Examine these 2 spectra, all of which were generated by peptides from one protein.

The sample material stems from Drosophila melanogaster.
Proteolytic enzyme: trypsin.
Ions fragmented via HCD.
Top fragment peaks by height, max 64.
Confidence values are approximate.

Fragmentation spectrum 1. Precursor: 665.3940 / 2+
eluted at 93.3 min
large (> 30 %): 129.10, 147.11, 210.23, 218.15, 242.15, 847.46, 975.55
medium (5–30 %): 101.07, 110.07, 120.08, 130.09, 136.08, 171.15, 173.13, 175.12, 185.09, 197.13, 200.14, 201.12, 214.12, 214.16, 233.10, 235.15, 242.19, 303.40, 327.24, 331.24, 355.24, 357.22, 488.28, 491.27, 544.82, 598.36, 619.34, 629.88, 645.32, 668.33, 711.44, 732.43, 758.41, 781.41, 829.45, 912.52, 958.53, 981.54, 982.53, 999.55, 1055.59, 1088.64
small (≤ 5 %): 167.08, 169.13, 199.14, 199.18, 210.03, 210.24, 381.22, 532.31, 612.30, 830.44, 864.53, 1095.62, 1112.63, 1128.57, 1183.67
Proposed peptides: {"AGIIKDISNSIAK": "99%"}
Marked peaks: 242.15: b3 | 847.46: y8 | 129.10: y1-18 | 975.55: y9 | 218.15: y2 | 147.11: y1 | 1088.64: y10 | 732.43: y7 | 619.34: y6 | 327.24: a4 | 999.55: b10 | 130.09: y1-17 | 242.19: internal IK | 355.24: b4 | 488.28: y9^2+ | 544.82: y10^2+ | 214.16: a3 | 598.36: b6 | 711.44: b7 | 201.12: y2-17 | 829.45: y8-18 | 200.14: y2-18 | 101.07: a2 | 331.24: y3 | 981.54: b10-18 | 912.52: b9 | 491.27: b10-18^2+ | 629.88: y12^2+ | 357.22: internal IKD | 958.53: y9-17 | 1095.62: b11-17 | 1183.67: b12 | 1112.63: b11 | 532.31: y5

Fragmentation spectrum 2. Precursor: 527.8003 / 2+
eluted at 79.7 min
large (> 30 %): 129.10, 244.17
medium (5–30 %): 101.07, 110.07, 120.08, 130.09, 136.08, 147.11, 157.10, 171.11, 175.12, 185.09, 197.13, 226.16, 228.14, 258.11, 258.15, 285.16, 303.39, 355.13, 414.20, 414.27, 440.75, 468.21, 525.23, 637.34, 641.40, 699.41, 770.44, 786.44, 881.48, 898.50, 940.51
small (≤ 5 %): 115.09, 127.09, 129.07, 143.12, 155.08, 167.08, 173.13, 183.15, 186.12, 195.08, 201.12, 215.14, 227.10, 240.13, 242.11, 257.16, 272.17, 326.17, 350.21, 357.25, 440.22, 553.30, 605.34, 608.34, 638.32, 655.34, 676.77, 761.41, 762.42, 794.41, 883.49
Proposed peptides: {"GVQENLGLPK": "99%"}
Marked peaks: 129.10: a2 | 244.17: y2 | 157.10: b2 | 414.27: y4 | 147.11: y1 | 101.07: immonium Q | 898.50: y8 | 770.44: y7 | 641.40: y6 | 881.48: y8-17 | 226.16: y2-18 | 130.09: y1-17 | 171.11: internal LG | 285.16: b3 | 440.75: y8-18^2+ | 228.14: internal VQ | 414.20: b4 | 258.11: internal QE | 357.25: y3 | 794.41: b8-17 | 257.16: a3 | 143.12: internal LG-28

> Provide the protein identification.
Malate dehydrogenase, mitochondrial (Mdh2, Q9VEB1).

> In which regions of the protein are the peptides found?
AGIIKDISNSIAK (118-130), GVQENLGLPK (298-307).

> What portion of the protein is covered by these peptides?
That is 23 of 336 residues, so 7%.